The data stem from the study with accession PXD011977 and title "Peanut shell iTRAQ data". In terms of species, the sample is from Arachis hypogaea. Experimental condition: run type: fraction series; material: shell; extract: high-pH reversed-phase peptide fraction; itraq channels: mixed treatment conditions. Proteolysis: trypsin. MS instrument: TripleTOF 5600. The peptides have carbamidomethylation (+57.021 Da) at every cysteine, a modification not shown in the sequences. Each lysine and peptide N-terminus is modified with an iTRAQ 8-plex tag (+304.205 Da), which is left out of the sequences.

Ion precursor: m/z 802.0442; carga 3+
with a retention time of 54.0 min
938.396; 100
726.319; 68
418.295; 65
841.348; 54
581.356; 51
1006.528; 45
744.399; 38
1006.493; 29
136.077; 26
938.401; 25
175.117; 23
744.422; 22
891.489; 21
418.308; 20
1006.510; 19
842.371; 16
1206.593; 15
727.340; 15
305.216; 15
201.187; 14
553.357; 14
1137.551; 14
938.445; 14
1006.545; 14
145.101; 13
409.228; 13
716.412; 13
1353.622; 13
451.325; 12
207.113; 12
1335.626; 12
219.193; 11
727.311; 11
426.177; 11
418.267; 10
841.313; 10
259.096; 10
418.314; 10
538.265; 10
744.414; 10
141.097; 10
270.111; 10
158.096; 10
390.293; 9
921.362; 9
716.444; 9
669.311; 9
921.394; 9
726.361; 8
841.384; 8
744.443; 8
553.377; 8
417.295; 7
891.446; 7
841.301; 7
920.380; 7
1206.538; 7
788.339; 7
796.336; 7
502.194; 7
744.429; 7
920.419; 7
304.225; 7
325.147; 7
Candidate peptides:
* LYYFDMSELPN(deam)GMESFR, probability 0.98
Modifications: deamidation on N11
Cleavages seen: 13 of 16
Peak assignments:
938.396; 100 (?)
726.319; 68 (y6)
418.295; 65 (b1)
841.348; 54 (y7)
581.356; 51 (b2)
1006.528; 45 (b5)
744.399; 38 (?)
1006.493; 29 (?)
136.077; 26 (Y immonium)
938.401; 25 (y8)
175.117; 23 (y1)
744.422; 22 (b3)
891.489; 21 (b4)
418.308; 20 (?)
1006.510; 19 (?)
842.371; 16 (?)
1206.593; 15 (b7-H2O)
727.340; 15 (?)
305.216; 15 (?)
201.187; 14 (?)
553.357; 14 (a2)
1137.551; 14 (b6)
938.445; 14 (?)
1006.545; 14 (?)
145.101; 13 (?)
409.228; 13 (?)
716.412; 13 (?)
1353.622; 13 (b8)
451.325; 12 (?)
207.113; 12 (?)
1335.626; 12 (b8-H2O)
219.193; 11 (?)
727.311; 11 (?)
426.177; 11 (?)
418.267; 10 (?)
841.313; 10 (?)
259.096; 10 (?)
418.314; 10 (?)
538.265; 10 (y4)
744.414; 10 (?)
141.097; 10 (?)
270.111; 10 (?)
158.096; 10 (?)
390.293; 9 (?)
921.362; 9 (y8-NH3)
716.444; 9 (?)
669.311; 9 (y5)
921.394; 9 (?)
726.361; 8 (?)
841.384; 8 (?)
744.443; 8 (?)
553.377; 8 (?)
417.295; 7 (?)
891.446; 7 (?)
841.301; 7 (?)
920.380; 7 (y8-H2O)
1206.538; 7 (?)
788.339; 7 (?)
796.336; 7 (?)
502.194; 7 (?)
744.429; 7 (?)
920.419; 7 (?)
304.225; 7 (?)
325.147; 7 (?)